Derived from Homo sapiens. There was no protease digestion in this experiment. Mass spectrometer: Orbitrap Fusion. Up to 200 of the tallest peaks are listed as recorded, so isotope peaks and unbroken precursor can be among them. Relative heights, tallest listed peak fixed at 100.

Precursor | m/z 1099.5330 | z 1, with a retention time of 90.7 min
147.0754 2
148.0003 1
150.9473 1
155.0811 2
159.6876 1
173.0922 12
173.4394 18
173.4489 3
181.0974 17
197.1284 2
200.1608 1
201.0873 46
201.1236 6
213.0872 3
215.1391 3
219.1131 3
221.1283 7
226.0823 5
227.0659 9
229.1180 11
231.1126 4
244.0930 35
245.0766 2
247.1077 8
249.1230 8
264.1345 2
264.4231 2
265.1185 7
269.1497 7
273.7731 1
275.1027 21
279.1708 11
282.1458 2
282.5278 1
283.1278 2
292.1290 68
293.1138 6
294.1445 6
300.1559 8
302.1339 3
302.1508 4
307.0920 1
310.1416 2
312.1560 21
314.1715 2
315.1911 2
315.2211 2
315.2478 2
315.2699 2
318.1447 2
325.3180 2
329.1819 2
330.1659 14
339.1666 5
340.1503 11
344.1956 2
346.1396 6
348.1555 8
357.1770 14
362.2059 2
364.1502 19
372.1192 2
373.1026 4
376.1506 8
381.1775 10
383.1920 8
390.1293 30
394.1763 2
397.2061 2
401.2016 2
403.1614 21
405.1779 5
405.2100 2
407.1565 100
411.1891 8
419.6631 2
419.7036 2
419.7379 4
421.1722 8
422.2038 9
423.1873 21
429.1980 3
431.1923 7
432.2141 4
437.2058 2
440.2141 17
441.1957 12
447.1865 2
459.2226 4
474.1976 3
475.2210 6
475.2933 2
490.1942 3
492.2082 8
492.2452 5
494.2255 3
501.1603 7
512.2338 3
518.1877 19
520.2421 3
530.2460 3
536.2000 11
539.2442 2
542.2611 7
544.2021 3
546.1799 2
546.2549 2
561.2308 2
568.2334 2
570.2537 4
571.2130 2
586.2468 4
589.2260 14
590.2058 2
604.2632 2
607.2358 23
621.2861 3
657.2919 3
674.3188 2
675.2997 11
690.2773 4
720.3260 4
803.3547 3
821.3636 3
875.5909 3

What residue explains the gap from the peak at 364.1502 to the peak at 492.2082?
With a residue mass of 128.0586, glutamine (Q) matches the gap of 128.0580.

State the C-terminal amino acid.
It is leucine or isoleucine (L/I).

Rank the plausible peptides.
{"AEYQDLTFL": 0.99}

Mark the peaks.
  173.0922 a2
  201.0873 b2
  279.1708 y2
  362.2059 y3-H2O
  364.1502 b3
  474.1976 b4-H2O
  475.2933 y4-H2O
  492.2082 b4
  589.2260 b5-H2O
  590.2058 b5-NH3
  607.2358 b5
  720.3260 b6
  803.3547 b7-H2O
  821.3636 b7